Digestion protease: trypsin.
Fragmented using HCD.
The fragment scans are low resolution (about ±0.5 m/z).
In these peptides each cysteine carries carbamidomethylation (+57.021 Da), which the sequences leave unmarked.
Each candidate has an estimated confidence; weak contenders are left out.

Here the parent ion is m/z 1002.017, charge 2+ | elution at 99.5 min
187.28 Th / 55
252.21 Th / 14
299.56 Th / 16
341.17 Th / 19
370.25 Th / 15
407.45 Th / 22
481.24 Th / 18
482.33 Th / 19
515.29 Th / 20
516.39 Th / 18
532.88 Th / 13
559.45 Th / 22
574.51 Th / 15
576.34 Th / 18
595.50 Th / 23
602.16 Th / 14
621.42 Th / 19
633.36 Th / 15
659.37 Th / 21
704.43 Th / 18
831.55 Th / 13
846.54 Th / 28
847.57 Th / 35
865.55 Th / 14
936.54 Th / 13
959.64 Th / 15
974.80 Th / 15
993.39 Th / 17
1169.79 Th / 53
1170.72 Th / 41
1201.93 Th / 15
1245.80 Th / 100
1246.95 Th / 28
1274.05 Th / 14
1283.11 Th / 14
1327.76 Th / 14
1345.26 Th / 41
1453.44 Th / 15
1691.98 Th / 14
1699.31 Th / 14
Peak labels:
621.42 → y5
659.37 → b7
847.57 → y7-18
865.55 → y7
936.54 → y8
993.39 → prec-18(2+)
1245.80 → y11
1246.95 → y11 13C
1327.76 → y12-17
Peptide call: VVGACTAVPLVAEDADFLR
ID confidence: 0.90
Elemental formula: C88H143N23O28S; Share of listed intensity explained: 29%; Bond coverage: 5 of 18; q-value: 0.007; From protein: N-acetyltransferase domain-containing protein (DR_0608, Q9RWQ8); Residues: 72-90; Order not fixed by the main ion series: V1-A7, P9-V11, E13-D14, A15-R19